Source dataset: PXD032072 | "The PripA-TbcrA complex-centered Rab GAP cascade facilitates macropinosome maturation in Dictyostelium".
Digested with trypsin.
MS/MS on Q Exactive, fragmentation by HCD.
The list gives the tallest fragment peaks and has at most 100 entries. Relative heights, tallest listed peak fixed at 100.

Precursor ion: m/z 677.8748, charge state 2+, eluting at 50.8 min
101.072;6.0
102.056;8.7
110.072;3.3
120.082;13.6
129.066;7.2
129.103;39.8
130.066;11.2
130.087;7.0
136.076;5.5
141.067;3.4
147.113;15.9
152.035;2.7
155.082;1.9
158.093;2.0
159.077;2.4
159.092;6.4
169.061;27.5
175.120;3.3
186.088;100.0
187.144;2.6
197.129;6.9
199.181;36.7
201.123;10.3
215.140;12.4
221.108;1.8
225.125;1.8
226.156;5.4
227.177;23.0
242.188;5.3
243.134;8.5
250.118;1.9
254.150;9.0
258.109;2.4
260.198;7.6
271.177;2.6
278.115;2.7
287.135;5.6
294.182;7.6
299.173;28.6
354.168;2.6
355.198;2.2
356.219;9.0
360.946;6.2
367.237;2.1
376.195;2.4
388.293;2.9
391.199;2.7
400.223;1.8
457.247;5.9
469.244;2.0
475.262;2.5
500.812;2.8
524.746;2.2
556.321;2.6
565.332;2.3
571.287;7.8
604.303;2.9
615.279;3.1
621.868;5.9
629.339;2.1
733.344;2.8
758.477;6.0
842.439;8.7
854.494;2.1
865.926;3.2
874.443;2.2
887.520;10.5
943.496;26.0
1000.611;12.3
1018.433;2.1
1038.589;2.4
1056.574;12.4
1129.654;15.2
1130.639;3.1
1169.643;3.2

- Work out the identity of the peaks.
  y1 = 147.113; y2 = 294.182; y3 = 457.247; y4 = 571.287; y7 = 842.439; y8 = 943.496; y9 = 1056.574; y10 = 1169.643; b2 = 186.088; b3 = 299.173; y1-H2O = 129.103; y1-NH3 = 130.087; b2-NH3 = 169.061; a2 = 158.093; a3 = 271.177; int. TG-H2O = 141.067; int. TG = 159.077; int. IT-CO = 187.144; int. IT-H2O = 197.129; int. IT = 215.140; int. NY-CO = 250.118; int. NY = 278.115; int. LNY = 391.199; imm Q = 101.072; imm F = 120.082; imm Y = 136.076

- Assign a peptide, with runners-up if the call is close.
  GQIITGTLNYFK
How sure: firm, 99%
Further peaks fit a co-eluting peptide: ILELEEQLKLK/2 at m/z 678.42, with b2 = 227.177; y2 = 260.198; b3 = 356.219; y3 = 388.293; y6 = 758.477; y7 = 887.520; y8 = 1000.611; y9 = 1129.654